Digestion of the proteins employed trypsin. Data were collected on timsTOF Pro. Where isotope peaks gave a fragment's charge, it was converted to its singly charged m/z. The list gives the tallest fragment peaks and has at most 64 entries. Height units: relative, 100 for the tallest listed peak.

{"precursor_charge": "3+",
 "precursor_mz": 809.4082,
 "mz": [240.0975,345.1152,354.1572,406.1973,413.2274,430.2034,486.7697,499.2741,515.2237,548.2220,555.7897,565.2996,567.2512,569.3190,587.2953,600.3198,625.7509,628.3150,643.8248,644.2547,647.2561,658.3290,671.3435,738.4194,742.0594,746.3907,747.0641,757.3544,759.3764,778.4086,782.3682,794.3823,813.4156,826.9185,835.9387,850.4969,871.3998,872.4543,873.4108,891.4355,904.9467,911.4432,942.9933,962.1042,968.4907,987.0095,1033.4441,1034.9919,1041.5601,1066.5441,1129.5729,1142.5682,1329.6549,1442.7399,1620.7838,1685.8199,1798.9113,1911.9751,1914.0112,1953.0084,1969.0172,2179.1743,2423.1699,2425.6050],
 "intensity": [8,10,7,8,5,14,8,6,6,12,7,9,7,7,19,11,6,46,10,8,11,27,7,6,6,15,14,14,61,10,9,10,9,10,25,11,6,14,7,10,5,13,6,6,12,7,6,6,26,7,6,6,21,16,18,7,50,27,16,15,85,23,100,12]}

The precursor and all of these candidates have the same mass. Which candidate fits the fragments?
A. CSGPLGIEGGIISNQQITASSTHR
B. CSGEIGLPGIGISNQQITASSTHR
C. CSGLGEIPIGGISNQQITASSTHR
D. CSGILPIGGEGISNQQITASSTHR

Best fit: A
b and y ions matched to peaks: 14 for A, 9 for B, 9 for C and 10 for D.

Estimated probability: 0.99
Peak annotations: 413.23 y3, 587.30 y5, 658.33 y6, 759.38 y7, 872.45 y8, 1329.65 y12, 1442.74 y13, 778.41 y14++, 1798.91 y17, 1969.02 y19, 1041.56 y20++, 628.32 b7, 757.35 b8, 871.40 b10, 555.79 y10-H2O++, 826.92 y16-NH3++, 600.32 a7